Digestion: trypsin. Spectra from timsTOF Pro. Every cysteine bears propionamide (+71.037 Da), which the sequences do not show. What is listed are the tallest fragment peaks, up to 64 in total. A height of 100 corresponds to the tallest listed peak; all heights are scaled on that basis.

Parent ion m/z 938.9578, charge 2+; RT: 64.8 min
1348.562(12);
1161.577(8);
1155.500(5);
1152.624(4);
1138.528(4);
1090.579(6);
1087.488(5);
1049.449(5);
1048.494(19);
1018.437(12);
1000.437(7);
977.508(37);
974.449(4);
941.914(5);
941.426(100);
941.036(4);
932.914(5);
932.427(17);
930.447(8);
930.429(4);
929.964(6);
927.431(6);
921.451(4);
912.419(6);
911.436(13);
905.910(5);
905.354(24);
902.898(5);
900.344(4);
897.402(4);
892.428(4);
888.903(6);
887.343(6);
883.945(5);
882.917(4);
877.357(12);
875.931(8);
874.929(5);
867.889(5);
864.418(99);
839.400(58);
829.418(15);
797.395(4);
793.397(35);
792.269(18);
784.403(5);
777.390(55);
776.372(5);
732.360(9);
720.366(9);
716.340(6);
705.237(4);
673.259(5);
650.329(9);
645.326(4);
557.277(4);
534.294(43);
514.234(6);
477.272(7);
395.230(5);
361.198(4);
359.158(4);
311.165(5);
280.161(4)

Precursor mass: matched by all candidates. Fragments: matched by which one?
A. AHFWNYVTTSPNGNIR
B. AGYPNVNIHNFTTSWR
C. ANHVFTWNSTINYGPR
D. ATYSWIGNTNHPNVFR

Choice B (AGYPNVNIHNFTTSWR). b and y ions with a match: 0 for A, 10 for B, 0 for C and 0 for D.

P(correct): 99%
Peak labels: 361.198 y2, 650.329 y5, 716.340 b7, 793.397 y13++, 797.395 y6, 829.418 b8, 874.929 y14++, 911.436 y7, 930.447 precursor-NH3++, 1048.494 y8, 1161.577 y9